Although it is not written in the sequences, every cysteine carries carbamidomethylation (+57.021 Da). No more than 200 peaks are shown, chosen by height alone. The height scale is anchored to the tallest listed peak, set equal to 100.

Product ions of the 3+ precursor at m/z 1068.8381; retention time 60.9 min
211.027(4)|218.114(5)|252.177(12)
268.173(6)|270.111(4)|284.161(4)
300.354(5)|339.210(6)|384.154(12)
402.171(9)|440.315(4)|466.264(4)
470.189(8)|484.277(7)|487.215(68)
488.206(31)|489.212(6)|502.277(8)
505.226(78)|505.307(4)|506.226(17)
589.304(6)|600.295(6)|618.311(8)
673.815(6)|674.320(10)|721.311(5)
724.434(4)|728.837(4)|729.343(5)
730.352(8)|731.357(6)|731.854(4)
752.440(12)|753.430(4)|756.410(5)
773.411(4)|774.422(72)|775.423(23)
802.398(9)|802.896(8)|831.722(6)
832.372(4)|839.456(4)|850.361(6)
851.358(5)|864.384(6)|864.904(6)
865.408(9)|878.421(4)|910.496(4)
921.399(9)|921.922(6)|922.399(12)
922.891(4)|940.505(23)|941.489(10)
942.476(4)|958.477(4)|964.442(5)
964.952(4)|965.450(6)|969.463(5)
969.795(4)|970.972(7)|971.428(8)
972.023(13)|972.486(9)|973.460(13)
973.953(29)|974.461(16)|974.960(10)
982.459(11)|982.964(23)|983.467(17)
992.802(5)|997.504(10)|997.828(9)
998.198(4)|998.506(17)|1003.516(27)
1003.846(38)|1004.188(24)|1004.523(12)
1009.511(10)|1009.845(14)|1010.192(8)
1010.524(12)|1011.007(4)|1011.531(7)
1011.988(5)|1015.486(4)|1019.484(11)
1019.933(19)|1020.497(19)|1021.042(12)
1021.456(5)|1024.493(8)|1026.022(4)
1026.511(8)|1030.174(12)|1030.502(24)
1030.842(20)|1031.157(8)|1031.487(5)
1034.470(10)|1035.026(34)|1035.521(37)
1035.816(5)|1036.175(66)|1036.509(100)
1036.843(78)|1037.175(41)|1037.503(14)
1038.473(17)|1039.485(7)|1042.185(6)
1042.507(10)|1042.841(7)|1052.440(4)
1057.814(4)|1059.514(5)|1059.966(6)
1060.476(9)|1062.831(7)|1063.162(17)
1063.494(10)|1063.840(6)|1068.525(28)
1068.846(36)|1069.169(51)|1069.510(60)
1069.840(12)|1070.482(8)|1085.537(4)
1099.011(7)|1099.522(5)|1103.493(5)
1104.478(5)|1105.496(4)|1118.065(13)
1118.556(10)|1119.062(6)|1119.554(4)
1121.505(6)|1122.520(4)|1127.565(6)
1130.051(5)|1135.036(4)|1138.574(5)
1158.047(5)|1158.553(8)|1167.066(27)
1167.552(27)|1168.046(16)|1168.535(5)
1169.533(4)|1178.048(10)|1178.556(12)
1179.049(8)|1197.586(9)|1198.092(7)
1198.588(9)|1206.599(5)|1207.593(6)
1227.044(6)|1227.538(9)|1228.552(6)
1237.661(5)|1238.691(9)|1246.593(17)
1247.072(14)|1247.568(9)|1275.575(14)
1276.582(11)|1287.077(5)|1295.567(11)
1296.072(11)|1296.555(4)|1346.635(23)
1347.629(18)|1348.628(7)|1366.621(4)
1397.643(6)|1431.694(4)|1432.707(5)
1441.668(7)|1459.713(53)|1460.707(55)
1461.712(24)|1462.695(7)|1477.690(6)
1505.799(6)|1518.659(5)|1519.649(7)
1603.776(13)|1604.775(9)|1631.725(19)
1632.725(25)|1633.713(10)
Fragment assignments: -
Leading candidate: no confident match
Neutral mass: 3203.492 Da

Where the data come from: Species: Homo sapiens. Experimental condition: strain: Jurkat (CD22BBz CAR clone) co-incubated with NALM6; material: cells; time: 15 min co-incubation; extract: phosphopeptides (TiO2 and Fe-NTA enrichment); fraction: high pH fraction 11. Proteins were proteolysed with trypsin. MS instrument: Q Exactive HF-X | fragmentation: HCD.